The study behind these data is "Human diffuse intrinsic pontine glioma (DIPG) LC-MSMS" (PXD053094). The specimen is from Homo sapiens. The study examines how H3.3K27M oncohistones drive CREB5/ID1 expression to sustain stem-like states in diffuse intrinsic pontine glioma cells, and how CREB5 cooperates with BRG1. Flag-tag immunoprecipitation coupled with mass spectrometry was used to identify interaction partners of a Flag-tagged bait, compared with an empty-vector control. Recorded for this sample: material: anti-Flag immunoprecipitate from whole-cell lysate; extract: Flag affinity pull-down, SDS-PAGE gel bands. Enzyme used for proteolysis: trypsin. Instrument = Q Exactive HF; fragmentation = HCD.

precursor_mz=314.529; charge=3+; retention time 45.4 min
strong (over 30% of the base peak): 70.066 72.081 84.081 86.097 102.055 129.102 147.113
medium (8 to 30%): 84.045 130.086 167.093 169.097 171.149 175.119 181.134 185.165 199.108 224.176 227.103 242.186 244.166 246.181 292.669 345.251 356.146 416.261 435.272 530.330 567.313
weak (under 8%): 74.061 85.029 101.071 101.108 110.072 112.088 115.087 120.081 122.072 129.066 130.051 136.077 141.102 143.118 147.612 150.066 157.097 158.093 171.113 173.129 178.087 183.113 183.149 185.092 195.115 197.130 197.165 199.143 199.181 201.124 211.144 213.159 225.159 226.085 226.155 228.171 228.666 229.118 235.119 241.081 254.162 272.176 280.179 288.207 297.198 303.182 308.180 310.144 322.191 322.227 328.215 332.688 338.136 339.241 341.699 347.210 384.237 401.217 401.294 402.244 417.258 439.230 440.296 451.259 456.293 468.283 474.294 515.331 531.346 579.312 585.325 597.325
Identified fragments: 147.113 y1 +K; 74.061 y1++; 246.181 y2 +V; 345.251 y3 +V; 173.129 y3++; 474.294 y4 +E; 242.186 b2 +KL; 339.241 b3 +P; 468.283 b4 +E; 597.325 b5 +E; 129.102 y1-H2O; 130.086 y1-NH3; 228.171 y2-H2O; 585.325 y5-H2O; 224.176 b2-H2O; 225.159 b2-NH3; 451.259 b4-NH3; 579.312 b5-H2O; 101.108 a1; 171.149 int(VV-CO); 183.149 int(LP-CO); 199.108 int(PE-CO); 199.143 int(VV); 201.124 int(EV-CO); 211.144 int(LP); 227.103 int(PE); 229.118 int(EV); 338.136 int(PEE-H2O); 356.146 int(PEE); 70.066 imm(P); 72.081 imm(V); 84.045 imm(E-H2O); 84.081 imm(K-NH3); 86.097 imm(L/I); 102.055 imm(E)
Likeliest peptide: KLPEEVVK
Confidence: confident
PTMs: none | Chemical formula: C43H76N10O13 | Backbone bonds with an ion: 6 of 7 | Protein match: U5 small nuclear ribonucleoprotein 200 kDa helicase (SNRNP200, O75643) | Protein positions: 1134-1141 | Precursor neutral mass: 940.565 Da